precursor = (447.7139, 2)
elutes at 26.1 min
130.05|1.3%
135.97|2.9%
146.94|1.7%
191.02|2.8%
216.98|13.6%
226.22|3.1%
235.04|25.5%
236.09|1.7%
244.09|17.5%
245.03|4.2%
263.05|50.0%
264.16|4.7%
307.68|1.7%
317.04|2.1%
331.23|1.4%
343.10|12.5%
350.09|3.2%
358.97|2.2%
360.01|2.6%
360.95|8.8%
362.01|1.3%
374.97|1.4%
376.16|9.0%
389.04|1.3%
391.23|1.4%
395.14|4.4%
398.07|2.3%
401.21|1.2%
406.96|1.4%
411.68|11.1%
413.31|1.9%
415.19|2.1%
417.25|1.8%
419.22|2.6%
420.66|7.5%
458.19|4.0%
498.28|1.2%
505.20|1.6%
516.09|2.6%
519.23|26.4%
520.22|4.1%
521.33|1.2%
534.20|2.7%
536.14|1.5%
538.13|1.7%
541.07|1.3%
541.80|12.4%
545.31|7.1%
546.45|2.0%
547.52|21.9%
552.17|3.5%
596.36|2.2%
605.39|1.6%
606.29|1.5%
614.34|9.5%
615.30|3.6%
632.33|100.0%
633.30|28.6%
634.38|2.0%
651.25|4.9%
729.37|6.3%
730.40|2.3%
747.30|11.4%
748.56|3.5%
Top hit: FDSSDVPK [high, 99%]
Modified residues: none; Formula: C39H59N9O15; Theoretical neutral mass: 893.4131 Da; Precursor mass error: +0.2 ppm; Bonds covered: 6 of 7; Measured neutral mass: 893.413 Da; Order not fixed by the main ion series: P7-K8
Fragment assignments:
mz,ion
632.33,y6
263.05,b2
633.30,y6 13C
235.04,a2
244.09,y2
343.10,y3
747.30,y7
614.34,y6-H2O
545.31,y5
729.37,y7-H2O
651.25,b6
458.19,y4
552.17,b5
350.09,b3
534.20,b5-H2O
419.22,b4-H2O
730.40,y7-H2O 13C
546.45,y5 13C

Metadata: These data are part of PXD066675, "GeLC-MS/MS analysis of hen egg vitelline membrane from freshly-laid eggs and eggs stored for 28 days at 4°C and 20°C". Species of origin: Gallus gallus. Recorded for this sample: strain: Lohmann Tradition laying hens; material: egg vitelline membrane; time: 28 days storage; treatment: storage at 4 °C. Cleaved with trypsin. Measurements were performed with LTQ Orbitrap Velos as the instrument. Fragment masses are of low resolution, good to about 0.5 m/z.